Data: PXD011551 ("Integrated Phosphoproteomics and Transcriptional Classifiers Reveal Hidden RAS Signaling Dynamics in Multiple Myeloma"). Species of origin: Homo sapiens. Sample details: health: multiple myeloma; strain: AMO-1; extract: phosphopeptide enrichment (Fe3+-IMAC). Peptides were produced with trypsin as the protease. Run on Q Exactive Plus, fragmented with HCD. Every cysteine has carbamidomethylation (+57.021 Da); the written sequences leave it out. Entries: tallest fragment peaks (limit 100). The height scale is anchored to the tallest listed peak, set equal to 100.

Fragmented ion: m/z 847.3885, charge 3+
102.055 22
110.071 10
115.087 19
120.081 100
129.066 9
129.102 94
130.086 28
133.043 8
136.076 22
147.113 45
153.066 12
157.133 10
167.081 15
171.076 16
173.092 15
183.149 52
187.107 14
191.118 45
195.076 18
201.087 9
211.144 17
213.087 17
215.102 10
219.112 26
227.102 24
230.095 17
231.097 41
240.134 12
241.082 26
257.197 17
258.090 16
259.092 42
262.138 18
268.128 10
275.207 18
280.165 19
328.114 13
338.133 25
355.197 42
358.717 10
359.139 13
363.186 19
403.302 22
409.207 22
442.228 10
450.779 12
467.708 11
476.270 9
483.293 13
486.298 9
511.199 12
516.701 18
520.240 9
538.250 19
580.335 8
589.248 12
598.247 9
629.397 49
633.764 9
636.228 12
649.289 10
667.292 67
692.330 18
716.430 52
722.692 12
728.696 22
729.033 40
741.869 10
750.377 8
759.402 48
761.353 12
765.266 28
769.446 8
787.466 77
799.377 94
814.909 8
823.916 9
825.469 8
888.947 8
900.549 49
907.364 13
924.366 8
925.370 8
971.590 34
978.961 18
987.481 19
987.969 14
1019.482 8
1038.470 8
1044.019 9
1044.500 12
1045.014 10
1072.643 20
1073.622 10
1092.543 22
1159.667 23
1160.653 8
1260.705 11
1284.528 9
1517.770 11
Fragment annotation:
y1 147.113
y2 275.207
y3 403.302
y5 629.397
y6 716.430
y6^2 358.717
y7 787.466
y8 900.549
y8^2 450.779
y9 971.590
y9^2 486.298
y10 1072.643
y11 1159.667
y11^2 580.335
y12 1260.705
y14^2 759.402
y15^2 823.916
y20^3 761.353
b2 259.092
b5 636.228
b6 765.266
y1-H2O 129.102
y1-NH3 130.086
y2-H2O 257.197
y18-H3PO4^2 987.481
y19-H3PO4^2 1044.019
y20-H3PO4^2 1092.543
b2-H2O 241.082
b3-H2O 338.133
b5-H3PO4 538.250
b6-H3PO4 667.292
b8-H3PO4 925.370
a1 102.055
a2 231.097
int. TA 173.092
int. PL-CO 183.149
int. PL 211.144
int. EP 227.102
int. PC-CO 230.095
int. PC 258.090
int. PEK 355.197
int. PCT 359.139
int. SPEK 442.228
int. PEKK 483.293
immonium C(cam) 133.043
Possible sequences: {"EEPLS(ph)EEEPCTSTAIASPEKKK": 0.99}
Mass error: +1.4 ppm
Cleavages seen: 16 of 21
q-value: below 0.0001
Protein: Nucleolar protein 58 (NOP58, Q9Y2X3)
Location: 498-519
Taxon: Homo sapiens
Measured neutral mass: 2539.144 Da